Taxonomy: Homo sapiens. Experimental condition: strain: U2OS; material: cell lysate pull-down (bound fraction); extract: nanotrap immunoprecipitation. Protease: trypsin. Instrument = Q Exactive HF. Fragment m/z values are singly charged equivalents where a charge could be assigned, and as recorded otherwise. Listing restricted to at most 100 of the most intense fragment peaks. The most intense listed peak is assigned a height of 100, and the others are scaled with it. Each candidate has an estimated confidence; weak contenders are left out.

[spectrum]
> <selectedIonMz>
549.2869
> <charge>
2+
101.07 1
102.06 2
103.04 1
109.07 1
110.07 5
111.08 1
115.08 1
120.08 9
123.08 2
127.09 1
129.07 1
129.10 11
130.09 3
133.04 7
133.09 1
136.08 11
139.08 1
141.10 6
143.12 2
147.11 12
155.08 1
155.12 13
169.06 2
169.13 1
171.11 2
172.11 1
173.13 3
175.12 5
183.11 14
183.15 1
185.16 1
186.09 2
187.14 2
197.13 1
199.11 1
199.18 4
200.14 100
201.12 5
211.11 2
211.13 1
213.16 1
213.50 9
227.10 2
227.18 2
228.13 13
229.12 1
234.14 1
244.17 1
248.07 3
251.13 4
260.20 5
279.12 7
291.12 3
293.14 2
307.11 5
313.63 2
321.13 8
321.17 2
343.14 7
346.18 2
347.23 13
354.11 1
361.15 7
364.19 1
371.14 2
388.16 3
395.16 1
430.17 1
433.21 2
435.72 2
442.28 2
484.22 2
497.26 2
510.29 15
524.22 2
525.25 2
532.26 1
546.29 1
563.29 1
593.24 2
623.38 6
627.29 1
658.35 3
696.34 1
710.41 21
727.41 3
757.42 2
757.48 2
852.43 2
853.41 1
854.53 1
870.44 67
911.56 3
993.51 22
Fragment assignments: 129.10 y1-H2O; 130.09 y1-NH3; 133.04 imm(C(cam)); 136.08 imm(Y); 147.11 y1; 173.13 internal SI-CO; 183.11 internal SI-H2O; 200.14 a2; 201.12 internal SI; 211.11 b2-NH3; 228.13 b2; 248.07 internal C(cam)S; 260.20 y2; 343.14 internal IC(cam)S-H2O; 346.18 internal SIY-H2O; 347.23 y3; 361.15 internal IC(cam)S; 364.19 internal SIY; 371.14 b3-NH3; 388.16 b3; 435.72 y7 2+; 510.29 y4; 524.22 internal C(cam)SIY; 623.38 y5; 710.41 y6; 852.43 y7-H2O; 853.41 y7-NH3; 870.44 y7
Possible sequences:
- NIC(cam)SIYSLK (prob. 99%)
Mods: carbamidomethylation on C3 | Chemical formula: C48H80N12O15S | Cleavages seen: 7 of 8 | Protein's organism: Homo sapiens | Neutral mass: 1096.559 Da | Peptide ends: one end was not made by the enzyme | Order not fixed by the main ion series: N1-I2